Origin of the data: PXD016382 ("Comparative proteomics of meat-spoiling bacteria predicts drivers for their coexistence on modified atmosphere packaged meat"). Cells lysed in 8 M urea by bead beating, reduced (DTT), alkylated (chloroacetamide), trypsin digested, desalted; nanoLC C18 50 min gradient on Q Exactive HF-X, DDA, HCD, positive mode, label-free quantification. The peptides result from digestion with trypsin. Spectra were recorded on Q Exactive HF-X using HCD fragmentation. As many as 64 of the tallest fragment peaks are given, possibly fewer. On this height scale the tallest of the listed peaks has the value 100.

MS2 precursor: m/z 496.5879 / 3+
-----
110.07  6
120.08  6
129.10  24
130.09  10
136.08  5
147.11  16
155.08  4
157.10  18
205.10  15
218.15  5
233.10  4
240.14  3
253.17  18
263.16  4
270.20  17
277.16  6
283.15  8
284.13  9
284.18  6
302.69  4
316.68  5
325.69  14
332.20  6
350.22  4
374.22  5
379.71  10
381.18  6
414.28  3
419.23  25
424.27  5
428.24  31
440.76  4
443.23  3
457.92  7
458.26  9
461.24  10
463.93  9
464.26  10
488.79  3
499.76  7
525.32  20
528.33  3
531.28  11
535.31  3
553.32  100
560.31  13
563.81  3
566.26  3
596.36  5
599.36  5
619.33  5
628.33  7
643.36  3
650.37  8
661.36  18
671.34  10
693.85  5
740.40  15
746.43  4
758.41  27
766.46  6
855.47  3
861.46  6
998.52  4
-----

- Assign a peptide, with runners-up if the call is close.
  TMEKHDFANGPIK - 0.99

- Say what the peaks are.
  147.11	y1
414.28	y4
599.36	y6
746.43	y7
861.46	y8
998.52	y9
499.76	y9²⁺
563.81	y10²⁺
628.33	y11²⁺
693.85	y12²⁺
233.10	b2
566.26	b10²⁺
129.10	y1-H2O
130.09	y1-NH3
619.33	y11-H2O²⁺
205.10	a2
110.07	imm H
120.08	imm F

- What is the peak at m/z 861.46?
  At m/z 861.46: y8, corresponding to the last 8 residues (DFANGPIK), charge 1+.

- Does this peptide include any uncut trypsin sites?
  1 left uncut: after K4.